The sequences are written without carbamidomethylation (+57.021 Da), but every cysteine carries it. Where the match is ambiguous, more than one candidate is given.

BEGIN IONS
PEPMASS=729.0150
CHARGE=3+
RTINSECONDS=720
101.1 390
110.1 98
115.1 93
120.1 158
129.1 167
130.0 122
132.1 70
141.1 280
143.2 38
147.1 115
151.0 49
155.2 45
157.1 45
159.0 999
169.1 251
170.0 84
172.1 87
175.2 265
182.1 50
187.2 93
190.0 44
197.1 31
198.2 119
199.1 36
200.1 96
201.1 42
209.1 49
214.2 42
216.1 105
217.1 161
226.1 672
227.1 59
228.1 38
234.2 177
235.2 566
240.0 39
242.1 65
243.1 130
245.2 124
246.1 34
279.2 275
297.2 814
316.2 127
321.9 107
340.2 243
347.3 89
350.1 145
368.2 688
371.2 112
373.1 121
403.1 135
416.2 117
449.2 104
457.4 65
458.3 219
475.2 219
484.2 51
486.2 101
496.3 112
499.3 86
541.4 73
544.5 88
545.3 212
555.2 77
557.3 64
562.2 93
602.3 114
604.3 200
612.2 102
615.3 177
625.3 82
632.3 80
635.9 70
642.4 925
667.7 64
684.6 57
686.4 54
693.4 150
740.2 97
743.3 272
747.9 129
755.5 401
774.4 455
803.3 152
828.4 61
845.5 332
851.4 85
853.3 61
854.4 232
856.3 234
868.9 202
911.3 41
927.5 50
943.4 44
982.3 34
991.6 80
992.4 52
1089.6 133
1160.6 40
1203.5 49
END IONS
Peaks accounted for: 175.2 (y1 +R), 416.2 (y3 +IK), 545.3 (y4 +E), 642.4 (y5 +P), 321.9 (y5++), 755.5 (y6 +I), 854.4 (y7 +V), 991.6 (y8 +H), 496.3 (y8++), 1203.5 (y10 +PD), 602.3 (y10++), 747.9 (y12++ +CM), 868.9 (y14++ +NQ), 449.2 (b3 +DFW), 851.4 (b6 +NQC), 982.3 (b7 +M), 157.1 (y1-H2O), 625.3 (y5-NH3), 1089.6 (y9-NH3), 235.2 (a2), 110.1 (imm H), 120.1 (imm F), 159.0 (imm W), 992.4 (y8 iso1)
Rank 1: DFWNQCMPDHVIPEIKR (very high)
PTMs: only the fixed ones
Order not shown by the fragments: D1-W3, N4-Q5, P8-D9, I15-K16

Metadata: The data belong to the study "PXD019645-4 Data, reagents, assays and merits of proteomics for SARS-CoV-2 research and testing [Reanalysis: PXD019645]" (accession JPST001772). Cell lysates digested, fractionated, analysed by LC-MS/MS on an Orbitrap Fusion Lumos. Proteins were cut into peptides with trypsin. The mass spectrometer was Orbitrap Fusion Lumos. Expect fragment mass errors of up to 0.5 m/z.